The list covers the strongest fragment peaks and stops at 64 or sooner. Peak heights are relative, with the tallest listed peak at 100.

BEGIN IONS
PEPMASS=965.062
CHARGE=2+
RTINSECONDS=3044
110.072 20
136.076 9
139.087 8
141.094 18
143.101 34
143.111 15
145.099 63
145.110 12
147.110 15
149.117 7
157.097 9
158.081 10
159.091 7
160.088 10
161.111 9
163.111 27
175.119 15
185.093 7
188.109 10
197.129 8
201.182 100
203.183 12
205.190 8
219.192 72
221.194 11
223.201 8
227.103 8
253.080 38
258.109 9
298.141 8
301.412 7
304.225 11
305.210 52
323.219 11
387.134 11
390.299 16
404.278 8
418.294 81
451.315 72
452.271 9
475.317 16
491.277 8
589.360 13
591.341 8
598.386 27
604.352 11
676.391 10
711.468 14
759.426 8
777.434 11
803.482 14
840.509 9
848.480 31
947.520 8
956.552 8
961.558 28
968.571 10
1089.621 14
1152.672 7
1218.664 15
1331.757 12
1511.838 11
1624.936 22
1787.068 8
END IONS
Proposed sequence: [+304.2054]-IGNSTAIQEIFK[+304.2054] (weak, 50%); alternatively [+304.2054]-IGNSTAIQELFK[+304.2054] (weak, 50%)
These differ only by I and L, which have the same mass.
Peak annotations (best match): 305.210 -> intact tag, 390.299 -> a1, 418.294 -> b1, 451.315 -> y1, 475.317 -> b2, 589.360 -> b3, 598.386 -> y2, 676.391 -> b4, 711.468 -> y3, 759.426 -> b5-H2O, 777.434 -> b5, 840.509 -> y4, 848.480 -> b6, 956.552 -> parent-NH3++, 961.558 -> b7, 968.571 -> y5, 1089.621 -> b8, 1152.672 -> y7, 1218.664 -> b9, 1331.757 -> b10, 1511.838 -> y11

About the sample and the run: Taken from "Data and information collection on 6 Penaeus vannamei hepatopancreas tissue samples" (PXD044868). The sample derives from Penaeus vannamei. The sample: material: hepatopancreas; treatment: white spot syndrome virus infection; time: 12 h post infection. Digestion enzyme: trypsin. For these measurements the instrument was Q Exactive HF.